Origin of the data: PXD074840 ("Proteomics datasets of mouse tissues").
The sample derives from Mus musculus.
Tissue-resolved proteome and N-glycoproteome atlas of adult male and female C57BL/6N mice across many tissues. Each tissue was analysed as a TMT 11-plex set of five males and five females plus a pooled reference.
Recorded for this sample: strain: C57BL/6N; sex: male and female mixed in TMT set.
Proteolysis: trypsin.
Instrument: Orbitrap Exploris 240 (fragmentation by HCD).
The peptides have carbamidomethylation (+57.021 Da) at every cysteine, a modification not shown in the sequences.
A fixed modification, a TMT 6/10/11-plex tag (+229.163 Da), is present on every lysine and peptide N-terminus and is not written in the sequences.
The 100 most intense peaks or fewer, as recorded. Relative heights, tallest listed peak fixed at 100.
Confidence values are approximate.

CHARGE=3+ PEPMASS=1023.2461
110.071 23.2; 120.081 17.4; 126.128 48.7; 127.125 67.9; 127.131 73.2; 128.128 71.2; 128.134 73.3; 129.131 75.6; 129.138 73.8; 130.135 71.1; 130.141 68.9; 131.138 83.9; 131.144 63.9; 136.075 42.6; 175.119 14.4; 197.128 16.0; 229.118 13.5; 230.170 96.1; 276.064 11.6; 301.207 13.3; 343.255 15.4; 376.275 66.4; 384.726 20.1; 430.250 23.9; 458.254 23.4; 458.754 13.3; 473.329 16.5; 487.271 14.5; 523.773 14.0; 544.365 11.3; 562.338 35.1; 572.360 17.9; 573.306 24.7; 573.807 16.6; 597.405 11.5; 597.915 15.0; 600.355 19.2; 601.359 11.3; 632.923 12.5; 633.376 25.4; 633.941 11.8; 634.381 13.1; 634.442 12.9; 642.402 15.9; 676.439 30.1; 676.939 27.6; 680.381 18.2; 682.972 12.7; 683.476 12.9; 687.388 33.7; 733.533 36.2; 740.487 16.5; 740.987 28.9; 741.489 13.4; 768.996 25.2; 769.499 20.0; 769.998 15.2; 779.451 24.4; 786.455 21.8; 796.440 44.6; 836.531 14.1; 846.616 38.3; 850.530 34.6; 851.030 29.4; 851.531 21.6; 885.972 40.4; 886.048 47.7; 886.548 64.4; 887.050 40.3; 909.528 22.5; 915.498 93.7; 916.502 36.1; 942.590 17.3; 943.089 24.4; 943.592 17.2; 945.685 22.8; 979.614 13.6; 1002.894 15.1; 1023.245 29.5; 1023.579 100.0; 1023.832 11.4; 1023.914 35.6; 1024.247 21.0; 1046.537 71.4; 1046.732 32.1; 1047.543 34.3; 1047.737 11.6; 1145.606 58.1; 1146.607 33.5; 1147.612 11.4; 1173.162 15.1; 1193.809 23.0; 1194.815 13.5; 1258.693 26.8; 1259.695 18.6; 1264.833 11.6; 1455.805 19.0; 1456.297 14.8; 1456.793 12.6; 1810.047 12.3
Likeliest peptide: AEGISVEMVIVEDDSAFTVLKK (prob. 0.99)
Mods: only the fixed ones; Mass error: +1.1 ppm; Matched intensity: 64%; From protein: Triokinase/FMN cyclase (Tkfc, Q8VC30); Position in protein: 127-148; Taxon: Mus musculus; Measured neutral mass: 3066.716 Da
Assigned peaks: 1023.579 parent+++ iso1; 230.170 cleaved tag; 915.498 b7; 131.138 reporter ion; 129.131 reporter ion; 129.138 reporter ion; 128.134 reporter ion; 127.131 reporter ion; 1046.537 b8; 128.128 reporter ion; 130.135 reporter ion; 130.141 reporter ion; 127.125 reporter ion; 376.275 y1; 131.144 reporter ion; 1145.606 b9; 126.128 reporter ion; 846.616 y3; 733.533 y2; 916.502 b7 iso1; 1023.914 parent+++ iso2; 1047.543 b8 iso1; 687.388 b5; 1146.607 b9 iso1; 1046.732 y5; 676.439 y8++; 1023.245 parent+++; 676.939 y8++ iso1; 1258.693 b10; 430.250 b2; 1193.809 y6; 945.685 y4; 786.455 b6; 1024.247 parent+++ iso3; 600.355 b4; 1259.695 b10 iso1; 572.360 a4; 120.081 immonium F; 487.271 b3; 1194.815 y6 iso1; 301.207 b1; 632.923 y7++; 1810.047 y12; 1264.833 y7; 1047.737 y5 iso1; 597.405 y6++; 1147.612 b9 iso2; 601.359 b4 iso1